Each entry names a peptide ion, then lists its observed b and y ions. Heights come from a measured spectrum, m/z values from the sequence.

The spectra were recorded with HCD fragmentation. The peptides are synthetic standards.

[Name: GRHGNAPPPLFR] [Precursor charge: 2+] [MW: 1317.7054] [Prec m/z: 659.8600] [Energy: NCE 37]
175.119  100 = y1
214.130  22 = b2
297.149  25 = b6(2+)
345.675  55 = b7(2+)
394.202  44 = b8(2+)
442.728  14 = b9(2+)
522.253  8 = b5
553.299  8 = y10(2+)
593.290  35 = b6
629.377  23 = y5
726.430  82 = y6
797.467  12 = y7
911.510  12 = y8
968.531  36 = y9
1105.590  39 = y10

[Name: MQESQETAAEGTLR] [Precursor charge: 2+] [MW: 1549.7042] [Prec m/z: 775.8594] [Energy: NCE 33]
175.119  15 = y1
260.106  100 = b2
288.203  6 = y2
389.149  38 = b3
389.251  4 = y3
446.272  42 = y4
476.181  9 = b4
575.315  23 = y5
604.240  4 = b5
646.352  41 = y6
717.389  46 = y7
733.282  3 = b6
818.437  72 = y8
947.479  61 = y9
1075.538  32 = y10
1162.570  72 = y11
1291.612  79 = y12
1419.671  2 = y13

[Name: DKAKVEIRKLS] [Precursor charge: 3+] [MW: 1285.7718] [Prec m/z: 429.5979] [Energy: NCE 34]
106.050  58 = y1
219.134  5 = y2
244.129  21 = b2
308.711  54 = y5(2+)
315.166  14 = b3
347.229  4 = y3
373.232  4 = y6(2+)
422.766  16 = y7(2+)
443.261  6 = b4
486.814  40 = y8(2+)
503.330  13 = y4
522.332  100 = y9(2+)
534.830  12 = b9(2+)
586.380  23 = y10(2+)
591.372  15 = b10(2+)
616.414  26 = y5
671.372  9 = b6
745.457  56 = y6
844.525  64 = y7

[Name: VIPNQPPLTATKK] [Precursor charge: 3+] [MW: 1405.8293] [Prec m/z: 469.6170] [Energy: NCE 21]
213.160  12 = b2
548.340  1 = y5
549.319  1 = y10(2+)
597.846  100 = y11(2+)
855.530  5 = y8

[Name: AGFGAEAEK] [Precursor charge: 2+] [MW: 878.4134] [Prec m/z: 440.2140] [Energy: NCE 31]
129.066  14 = b2
147.113  9 = y1
276.155  8 = y2
333.156  2 = b4
347.193  17 = y3
376.185  11 = y7(2+)
476.235  11 = y4
547.272  19 = y5
604.294  100 = y6
751.362  17 = y7
808.384  24 = y8

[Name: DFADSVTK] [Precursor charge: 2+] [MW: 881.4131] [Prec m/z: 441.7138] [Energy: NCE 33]
147.113  21 = y1
248.160  97 = y2
263.103  35 = b2
334.140  3 = b3
347.229  12 = y3
384.200  2 = y7(2+)
434.261  41 = y4
549.288  37 = y5
620.325  100 = y6
767.393  1 = y7

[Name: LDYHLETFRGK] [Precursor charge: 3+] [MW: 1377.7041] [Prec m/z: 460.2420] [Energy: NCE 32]
147.113  2 = y1
204.134  3 = y2
229.118  11 = b2
304.679  4 = y5(2+)
360.235  4 = y3
425.743  4 = y7(2+)
494.272  99 = y8(2+)
507.304  12 = y4
529.241  15 = b4
575.804  42 = y9(2+)
608.352  37 = y5
633.317  100 = y10(2+)
642.325  1 = b5
737.394  77 = y6
850.478  93 = y7
987.537  7 = y8

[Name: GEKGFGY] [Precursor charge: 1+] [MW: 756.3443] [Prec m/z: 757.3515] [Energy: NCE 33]
187.071  18 = b2
239.103  22 = y2
315.166  14 = b3
372.188  94 = b4
386.171  11 = y3
443.193  8 = y4
519.256  79 = b5
571.287  100 = y5
576.278  30 = b6

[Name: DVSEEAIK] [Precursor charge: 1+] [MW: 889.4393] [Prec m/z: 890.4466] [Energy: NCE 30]
147.113  21 = y1
215.103  21 = b2
260.197  28 = y2
302.135  13 = b3
331.234  59 = y3
431.177  20 = b4
460.277  40 = y4
560.220  59 = b5
589.319  14 = y5
631.257  100 = b6
676.351  28 = y6
744.341  12 = b7
775.420  14 = y7

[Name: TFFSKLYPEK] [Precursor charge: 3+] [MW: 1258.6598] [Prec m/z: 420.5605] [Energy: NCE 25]
147.113  8 = y1
249.123  13 = b2
276.155  2 = y2
373.208  21 = y3
389.229  7 = y6(2+)
432.745  15 = y7(2+)
506.279  100 = y8(2+)
536.271  10 = y4
579.813  24 = y9(2+)
649.356  10 = y5
724.403  1 = b6
777.451  6 = y6
864.483  9 = y7

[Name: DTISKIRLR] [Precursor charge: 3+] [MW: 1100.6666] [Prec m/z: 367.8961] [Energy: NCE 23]
217.082  9 = b2
343.245  3 = y5(2+)
386.761  57 = y6(2+)
443.303  100 = y7(2+)
444.304  4 = y3
493.827  8 = y8(2+)